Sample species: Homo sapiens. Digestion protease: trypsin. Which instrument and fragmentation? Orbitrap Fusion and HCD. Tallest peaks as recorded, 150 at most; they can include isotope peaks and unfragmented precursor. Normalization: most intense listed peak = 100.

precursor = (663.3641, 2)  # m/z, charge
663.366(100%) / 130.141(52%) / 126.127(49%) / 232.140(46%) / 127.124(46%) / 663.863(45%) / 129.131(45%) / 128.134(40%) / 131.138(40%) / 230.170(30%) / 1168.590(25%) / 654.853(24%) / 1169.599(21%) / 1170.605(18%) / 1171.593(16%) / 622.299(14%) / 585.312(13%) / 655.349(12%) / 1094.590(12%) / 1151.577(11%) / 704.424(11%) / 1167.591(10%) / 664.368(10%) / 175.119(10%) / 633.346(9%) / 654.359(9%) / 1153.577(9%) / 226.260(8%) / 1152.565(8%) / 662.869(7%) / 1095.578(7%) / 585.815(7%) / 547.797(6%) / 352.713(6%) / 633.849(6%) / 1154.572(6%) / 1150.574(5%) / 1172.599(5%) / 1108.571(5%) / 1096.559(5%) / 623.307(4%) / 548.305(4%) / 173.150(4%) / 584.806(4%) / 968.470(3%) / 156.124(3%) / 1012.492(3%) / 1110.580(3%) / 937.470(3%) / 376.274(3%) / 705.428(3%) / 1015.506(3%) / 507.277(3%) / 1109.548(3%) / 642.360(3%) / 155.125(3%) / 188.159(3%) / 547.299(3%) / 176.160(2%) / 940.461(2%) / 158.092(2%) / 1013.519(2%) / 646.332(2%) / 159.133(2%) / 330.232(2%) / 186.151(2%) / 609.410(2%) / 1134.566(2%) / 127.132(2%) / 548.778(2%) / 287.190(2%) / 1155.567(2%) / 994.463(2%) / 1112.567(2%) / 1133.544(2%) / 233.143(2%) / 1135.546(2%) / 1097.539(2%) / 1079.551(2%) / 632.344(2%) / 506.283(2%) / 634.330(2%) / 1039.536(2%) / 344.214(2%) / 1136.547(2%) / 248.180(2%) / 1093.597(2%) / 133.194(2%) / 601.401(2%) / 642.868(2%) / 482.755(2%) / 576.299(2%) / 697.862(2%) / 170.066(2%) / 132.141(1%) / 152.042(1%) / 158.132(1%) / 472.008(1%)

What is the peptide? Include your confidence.
#1 (+229.16)-GGYDK(+229.16)DGR 95%

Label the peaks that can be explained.
reporter at 126.127, reporter at 127.124, reporter at 127.132, reporter at 128.134, reporter at 129.131, reporter at 130.141, reporter at 131.138, reporter isotope at 132.141, y1-NH3 at 158.092, y1 at 175.119, cleaved tag at 230.170, y2 at 232.140, y2 isotope at 233.143, b1 at 287.190, b2 at 344.214, y4^2+ at 352.713, y6-H2O^2+ at 482.755, b3 at 507.277, b6^2+ at 547.797, b7^2+ at 576.299, b4 at 622.299, b4 isotope at 623.307, parent-H2O^2+ at 654.359, parent-NH3^2+ at 654.853, parent-NH3^2+ isotope at 655.349, parent^2+ at 663.366, parent^2+ isotope at 663.863, parent^2+ 2nd isotope at 664.368, y4 at 704.424, y4 isotope at 705.428, y7 at 1039.536, b6 at 1094.590, b7-NH3 at 1134.566

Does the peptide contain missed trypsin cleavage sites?
The count is 1, after K5.

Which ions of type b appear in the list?
b1, b2, b3, b4, b6 and b7.

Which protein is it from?
TATA-binding protein-associated factor 2N (TAF15, Q92804), residues 188 to 195.

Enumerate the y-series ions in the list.
y1, y2, y4 and y7.